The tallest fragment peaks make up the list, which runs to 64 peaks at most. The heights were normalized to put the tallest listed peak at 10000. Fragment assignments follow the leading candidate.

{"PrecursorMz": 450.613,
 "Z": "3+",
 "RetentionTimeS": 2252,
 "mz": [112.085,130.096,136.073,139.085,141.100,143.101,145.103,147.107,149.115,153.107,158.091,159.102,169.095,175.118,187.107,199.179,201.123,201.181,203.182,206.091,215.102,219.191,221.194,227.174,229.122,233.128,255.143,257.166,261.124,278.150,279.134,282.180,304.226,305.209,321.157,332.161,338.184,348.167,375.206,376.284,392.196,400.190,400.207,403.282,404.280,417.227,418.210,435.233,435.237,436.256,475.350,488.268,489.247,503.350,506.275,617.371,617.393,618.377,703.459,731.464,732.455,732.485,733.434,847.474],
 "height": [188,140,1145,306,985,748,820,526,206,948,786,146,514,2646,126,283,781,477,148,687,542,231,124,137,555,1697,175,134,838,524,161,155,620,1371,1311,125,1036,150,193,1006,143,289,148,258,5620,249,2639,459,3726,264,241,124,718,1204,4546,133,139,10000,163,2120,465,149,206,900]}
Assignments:
ion	m/z
Y immonium	136.073
y1-NH3+	158.091
y1+	175.118
internal-VD-CO	187.107
internal-DL-CO	201.123
internal-VD	215.102
internal-LL	227.174
internal-DL	229.122
internal-PY-CO	233.128
internal-PY	261.124
internal-LAP	282.180
y2-NH3+	321.157
internal-APY	332.161
y2+	338.184
a1+	376.284
b1+	404.280
y3-H2O+	417.227
y3-NH3+	418.210
y3+	435.237
a2+	475.350
y4-NH3+	489.247
b2+	503.350
y4+	506.275
b3+	618.377
b4+	731.464
y6+	732.455
y7+	847.474
Likeliest peptide: (itraq8)-VVDLLAPYR [tentative]; alternatively (itraq8)-VVDILAPYR [doubtful]
Mass alone cannot separate the I and L versions.
Measured neutral mass: 1348.817 Da

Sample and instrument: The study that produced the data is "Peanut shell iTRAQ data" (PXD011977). Organism(s): Arachis hypogaea. The sample: run type: fraction series; material: shell; extract: high-pH reversed-phase peptide fraction; itraq channels: mixed treatment conditions. The protein sample was treated with trypsin for digestion. Acquisition instrument: TripleTOF 5600.